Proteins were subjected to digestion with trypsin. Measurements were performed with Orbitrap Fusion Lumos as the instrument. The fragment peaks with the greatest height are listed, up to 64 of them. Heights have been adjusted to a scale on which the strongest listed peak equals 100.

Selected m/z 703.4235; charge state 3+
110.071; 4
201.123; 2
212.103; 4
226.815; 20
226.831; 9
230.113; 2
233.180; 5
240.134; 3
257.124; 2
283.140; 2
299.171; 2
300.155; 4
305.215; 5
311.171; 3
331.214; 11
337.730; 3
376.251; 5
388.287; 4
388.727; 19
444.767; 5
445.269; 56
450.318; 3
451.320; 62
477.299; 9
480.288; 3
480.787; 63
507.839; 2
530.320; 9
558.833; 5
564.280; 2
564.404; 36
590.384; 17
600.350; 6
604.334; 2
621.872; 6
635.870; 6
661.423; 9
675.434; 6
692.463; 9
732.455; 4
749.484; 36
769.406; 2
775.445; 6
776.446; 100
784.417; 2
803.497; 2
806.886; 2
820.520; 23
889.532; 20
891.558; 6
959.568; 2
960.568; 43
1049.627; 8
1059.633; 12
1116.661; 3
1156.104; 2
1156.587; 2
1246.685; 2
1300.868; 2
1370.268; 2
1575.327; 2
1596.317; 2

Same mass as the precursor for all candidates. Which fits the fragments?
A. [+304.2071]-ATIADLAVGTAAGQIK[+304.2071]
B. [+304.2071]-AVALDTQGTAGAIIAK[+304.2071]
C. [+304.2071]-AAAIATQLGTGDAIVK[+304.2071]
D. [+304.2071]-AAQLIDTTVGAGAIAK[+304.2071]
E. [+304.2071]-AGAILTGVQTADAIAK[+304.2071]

Answer: A

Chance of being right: 0.99
Ions assigned: 212.103 [int(GTA-18)], 230.113 [int(GTA)], 257.124 [int(AGQ)], 299.171 [int(GQI)], 300.155 [int(IAD)], 305.215 [whole tag], 376.251 [b1], 451.320 [y1], 477.299 [b2], 564.404 [y2], 590.384 [b3], 661.423 [b4], 675.434 [y3-17], 692.463 [y3], 732.455 [y4-17], 749.484 [y4], 776.446 [b5], 803.497 [y5-17], 820.520 [y5], 889.532 [b6], 891.558 [y6], 960.568 [b7], 1049.627 [y8], 1059.633 [b8], 1116.661 [b9]